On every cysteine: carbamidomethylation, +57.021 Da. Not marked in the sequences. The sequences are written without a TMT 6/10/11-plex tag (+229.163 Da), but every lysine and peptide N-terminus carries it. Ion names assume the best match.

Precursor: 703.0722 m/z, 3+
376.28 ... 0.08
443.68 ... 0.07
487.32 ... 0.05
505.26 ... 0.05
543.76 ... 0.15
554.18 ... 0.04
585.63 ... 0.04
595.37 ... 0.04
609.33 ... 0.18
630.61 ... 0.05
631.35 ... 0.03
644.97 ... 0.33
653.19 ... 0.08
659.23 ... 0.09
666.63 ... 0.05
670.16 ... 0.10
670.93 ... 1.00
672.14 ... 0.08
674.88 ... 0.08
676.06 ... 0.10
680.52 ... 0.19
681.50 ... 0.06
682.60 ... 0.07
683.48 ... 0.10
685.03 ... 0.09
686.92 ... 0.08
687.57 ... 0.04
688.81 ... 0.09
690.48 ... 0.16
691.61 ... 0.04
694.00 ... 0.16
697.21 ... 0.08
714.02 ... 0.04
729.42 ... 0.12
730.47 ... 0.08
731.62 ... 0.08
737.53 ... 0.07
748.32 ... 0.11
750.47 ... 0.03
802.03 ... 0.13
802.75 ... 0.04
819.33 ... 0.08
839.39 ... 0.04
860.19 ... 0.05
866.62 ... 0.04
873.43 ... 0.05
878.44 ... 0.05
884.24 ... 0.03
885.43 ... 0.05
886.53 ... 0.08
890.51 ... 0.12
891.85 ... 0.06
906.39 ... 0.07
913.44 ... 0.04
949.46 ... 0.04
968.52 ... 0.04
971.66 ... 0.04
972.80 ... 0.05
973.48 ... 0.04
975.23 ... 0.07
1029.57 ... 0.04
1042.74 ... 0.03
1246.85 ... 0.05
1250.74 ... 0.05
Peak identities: y1+ +K = 376.28 | y2+ +E = 505.26 | y4+ +NE = 748.32 | y5+ +A = 819.33 | y6+ +A = 890.51 | y10++ = 676.06 | b4+ = 886.53 | b5+ +S = 973.48 | b6++ +L = 543.76 | b7++ +M = 609.33 | b8++ +A = 644.97 | b9++ +A = 680.52 | b10++ +N = 737.53 | b11++ +E = 802.03 | b12++ +E = 866.62 | y6-NH3+ = 873.43 | parent-H2O+++ = 697.21
Call: KAVESLMAANEEK
Estimated confidence: 99%
Precursor error: -0.7 ppm
Backbone bonds with an ion: 10 of 12
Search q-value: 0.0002
Residues the ladder does not order: K1-V3

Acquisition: Sampled organism(s): Homo sapiens. Sample conditions: fraction: 17. The proteins were cleaved with trypsin. MS instrument: Orbitrap Fusion Lumos | fragmentation: CID. Fragment tolerance: 0.5 m/z.